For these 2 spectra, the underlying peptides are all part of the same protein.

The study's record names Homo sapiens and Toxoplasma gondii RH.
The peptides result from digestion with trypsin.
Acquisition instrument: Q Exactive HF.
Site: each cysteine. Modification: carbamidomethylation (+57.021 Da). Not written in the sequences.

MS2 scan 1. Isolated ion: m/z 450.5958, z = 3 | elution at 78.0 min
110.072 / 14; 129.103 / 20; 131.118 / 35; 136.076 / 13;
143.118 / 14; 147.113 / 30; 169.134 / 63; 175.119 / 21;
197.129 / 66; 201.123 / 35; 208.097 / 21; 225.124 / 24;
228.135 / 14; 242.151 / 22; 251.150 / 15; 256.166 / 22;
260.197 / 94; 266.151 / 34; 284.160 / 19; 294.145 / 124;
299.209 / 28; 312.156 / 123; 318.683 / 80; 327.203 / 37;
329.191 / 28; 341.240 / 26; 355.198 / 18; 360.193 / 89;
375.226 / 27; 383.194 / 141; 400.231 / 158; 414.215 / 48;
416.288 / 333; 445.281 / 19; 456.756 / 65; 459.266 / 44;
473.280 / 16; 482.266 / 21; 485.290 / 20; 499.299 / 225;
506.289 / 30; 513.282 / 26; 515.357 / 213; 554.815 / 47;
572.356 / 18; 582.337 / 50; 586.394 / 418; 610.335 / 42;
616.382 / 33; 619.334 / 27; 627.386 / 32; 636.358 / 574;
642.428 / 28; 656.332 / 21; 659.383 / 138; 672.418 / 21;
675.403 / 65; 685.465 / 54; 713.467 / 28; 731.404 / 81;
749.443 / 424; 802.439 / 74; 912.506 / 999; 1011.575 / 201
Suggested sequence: LQPVYLHVAGPR (0.99)
Fragment matches:
110.072 / 14 (Imm-H); 129.103 / 20 (unassigned); 131.118 / 35 (unassigned); 136.076 / 13 (Imm-Y);
143.118 / 14 (unassigned); 147.113 / 30 (unassigned); 169.134 / 63 (PV-CO internal); 175.119 / 21 (y1);
197.129 / 66 (PV internal); 201.123 / 35 (unassigned); 208.097 / 21 (unassigned); 225.124 / 24 (b2-NH3);
228.135 / 14 (VAG internal); 242.151 / 22 (b2); 251.150 / 15 (LH internal); 256.166 / 22 (unassigned);
260.197 / 94 (unassigned); 266.151 / 34 (unassigned); 284.160 / 19 (unassigned); 294.145 / 124 (unassigned);
299.209 / 28 (unassigned); 312.156 / 123 (unassigned); 318.683 / 80 (y6++); 327.203 / 37 (unassigned);
329.191 / 28 (y3); 341.240 / 26 (unassigned); 355.198 / 18 (unassigned); 360.193 / 89 (PVY internal);
375.226 / 27 (y7++); 383.194 / 141 (unassigned); 400.231 / 158 (y4); 414.215 / 48 (YLH internal);
416.288 / 333 (unassigned); 445.281 / 19 (unassigned); 456.756 / 65 (y8++); 459.266 / 44 (unassigned);
473.280 / 16 (PVYL internal); 482.266 / 21 (unassigned); 485.290 / 20 (unassigned); 499.299 / 225 (y5);
506.289 / 30 (y9++); 513.282 / 26 (VYLH internal); 515.357 / 213 (unassigned); 554.815 / 47 (y10++);
572.356 / 18 (unassigned); 582.337 / 50 (unassigned); 586.394 / 418 (unassigned); 610.335 / 42 (y11-NH3++);
616.382 / 33 (unassigned); 619.334 / 27 (y6-NH3); 627.386 / 32 (unassigned); 636.358 / 574 (y6);
642.428 / 28 (unassigned); 656.332 / 21 (unassigned); 659.383 / 138 (unassigned); 672.418 / 21 (unassigned);
675.403 / 65 (unassigned); 685.465 / 54 (unassigned); 713.467 / 28 (unassigned); 731.404 / 81 (unassigned);
749.443 / 424 (y7); 802.439 / 74 (unassigned); 912.506 / 999 (y8); 1011.575 / 201 (y9)

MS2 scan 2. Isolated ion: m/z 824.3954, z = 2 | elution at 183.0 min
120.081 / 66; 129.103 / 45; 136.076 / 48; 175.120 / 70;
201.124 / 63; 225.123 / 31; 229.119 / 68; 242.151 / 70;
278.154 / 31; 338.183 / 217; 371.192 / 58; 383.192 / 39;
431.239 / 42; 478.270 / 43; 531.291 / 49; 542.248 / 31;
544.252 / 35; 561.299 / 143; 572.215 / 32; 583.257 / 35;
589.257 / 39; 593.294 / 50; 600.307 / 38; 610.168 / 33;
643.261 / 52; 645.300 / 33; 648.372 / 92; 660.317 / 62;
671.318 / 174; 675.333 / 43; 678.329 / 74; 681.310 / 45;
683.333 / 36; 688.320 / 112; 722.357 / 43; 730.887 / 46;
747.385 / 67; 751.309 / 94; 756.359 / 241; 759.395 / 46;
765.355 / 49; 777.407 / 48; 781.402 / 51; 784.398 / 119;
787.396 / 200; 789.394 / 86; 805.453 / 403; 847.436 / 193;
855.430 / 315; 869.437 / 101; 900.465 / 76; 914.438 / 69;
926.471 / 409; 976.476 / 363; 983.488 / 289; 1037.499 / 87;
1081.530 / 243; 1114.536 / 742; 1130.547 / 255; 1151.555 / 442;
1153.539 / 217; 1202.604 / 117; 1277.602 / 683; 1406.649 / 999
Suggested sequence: LQEYGMAAIAFDYR (0.99)
Fragment matches:
120.081 / 66 (Imm-F); 129.103 / 45 (unassigned); 136.076 / 48 (Imm-Y); 175.120 / 70 (y1);
201.124 / 63 (unassigned); 225.123 / 31 (b2-NH3); 229.119 / 68 (unassigned); 242.151 / 70 (b2);
278.154 / 31 (unassigned); 338.183 / 217 (y2); 371.192 / 58 (b3); 383.192 / 39 (unassigned);
431.239 / 42 (unassigned); 478.270 / 43 (unassigned); 531.291 / 49 (unassigned); 542.248 / 31 (unassigned);
544.252 / 35 (unassigned); 561.299 / 143 (unassigned); 572.215 / 32 (unassigned); 583.257 / 35 (y4-NH3);
589.257 / 39 (unassigned); 593.294 / 50 (unassigned); 600.307 / 38 (unassigned); 610.168 / 33 (unassigned);
643.261 / 52 (unassigned); 645.300 / 33 (unassigned); 648.372 / 92 (unassigned); 660.317 / 62 (unassigned);
671.318 / 174 (y5); 675.333 / 43 (unassigned); 678.329 / 74 (unassigned); 681.310 / 45 (unassigned);
683.333 / 36 (unassigned); 688.320 / 112 (unassigned); 722.357 / 43 (unassigned); 730.887 / 46 (unassigned);
747.385 / 67 (unassigned); 751.309 / 94 (unassigned); 756.359 / 241 (unassigned); 759.395 / 46 (unassigned);
765.355 / 49 (unassigned); 777.407 / 48 (unassigned); 781.402 / 51 (unassigned); 784.398 / 119 (y6);
787.396 / 200 (unassigned); 789.394 / 86 (unassigned); 805.453 / 403 (unassigned); 847.436 / 193 (unassigned);
855.430 / 315 (y7); 869.437 / 101 (unassigned); 900.465 / 76 (unassigned); 914.438 / 69 (unassigned);
926.471 / 409 (y8); 976.476 / 363 (unassigned); 983.488 / 289 (unassigned); 1037.499 / 87 (unassigned);
1081.530 / 243 (unassigned); 1114.536 / 742 (y10); 1130.547 / 255 (unassigned); 1151.555 / 442 (unassigned);
1153.539 / 217 (unassigned); 1202.604 / 117 (unassigned); 1277.602 / 683 (y11); 1406.649 / 999 (y12)

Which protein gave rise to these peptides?
Peptidase S15, putative (BN1205_071200, B9PQG3, Toxoplasma gondii).

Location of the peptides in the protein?
LQEYGMAAIAFDYR (110-123), LQPVYLHVAGPR (245-256).

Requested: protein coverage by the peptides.
They cover 6% of the protein, 26 of its 412 residues.